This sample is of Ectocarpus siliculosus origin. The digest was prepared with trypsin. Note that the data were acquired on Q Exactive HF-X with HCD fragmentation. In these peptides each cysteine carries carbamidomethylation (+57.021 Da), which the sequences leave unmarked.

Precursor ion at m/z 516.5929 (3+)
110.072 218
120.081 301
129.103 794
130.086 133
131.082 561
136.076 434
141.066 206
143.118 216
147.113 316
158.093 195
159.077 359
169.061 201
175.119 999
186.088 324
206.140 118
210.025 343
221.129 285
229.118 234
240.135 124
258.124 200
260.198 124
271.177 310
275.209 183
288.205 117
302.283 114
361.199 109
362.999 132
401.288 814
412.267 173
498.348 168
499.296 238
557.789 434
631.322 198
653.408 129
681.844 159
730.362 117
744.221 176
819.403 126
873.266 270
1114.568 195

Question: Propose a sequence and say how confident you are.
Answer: ANTFSDQMQLHKK
Probability: 99%

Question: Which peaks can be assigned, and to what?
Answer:
y1-18	129.103
y9^2	557.789
b2	186.088
y1	147.113
immonium F	120.081
immonium H	110.072
b2-17	169.061
y10^2	631.322
a2	158.093
y9	1114.568
y2	275.209
y3	412.267
y11^2	681.844
y1-17	130.086
y5	653.408
y12-17^2	730.362

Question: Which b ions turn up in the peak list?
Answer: b2.